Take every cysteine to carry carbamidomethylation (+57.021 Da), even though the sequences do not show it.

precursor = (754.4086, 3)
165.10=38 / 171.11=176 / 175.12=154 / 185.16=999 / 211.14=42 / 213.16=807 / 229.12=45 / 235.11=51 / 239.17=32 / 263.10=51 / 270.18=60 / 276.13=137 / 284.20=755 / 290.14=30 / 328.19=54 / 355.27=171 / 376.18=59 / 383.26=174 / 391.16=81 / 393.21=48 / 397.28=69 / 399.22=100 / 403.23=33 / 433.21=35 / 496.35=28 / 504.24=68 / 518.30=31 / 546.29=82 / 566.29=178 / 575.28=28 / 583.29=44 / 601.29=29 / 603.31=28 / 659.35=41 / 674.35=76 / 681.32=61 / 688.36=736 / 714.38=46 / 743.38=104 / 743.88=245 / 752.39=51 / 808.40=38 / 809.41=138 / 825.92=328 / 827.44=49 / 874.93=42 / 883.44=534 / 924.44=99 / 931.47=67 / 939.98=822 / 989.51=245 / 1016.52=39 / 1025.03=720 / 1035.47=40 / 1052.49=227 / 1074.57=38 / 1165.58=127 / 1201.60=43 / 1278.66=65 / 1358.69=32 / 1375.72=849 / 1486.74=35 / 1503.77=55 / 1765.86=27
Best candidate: no reliable match
Measured neutral mass: 2260.204 Da

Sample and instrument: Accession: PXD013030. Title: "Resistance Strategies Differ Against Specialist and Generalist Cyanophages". Sample conditions: organism: Synechococcus; treatment: cyanophage infection. The peptides come from proteins digested with trypsin. Data were collected with HCD fragmentation on Q Exactive.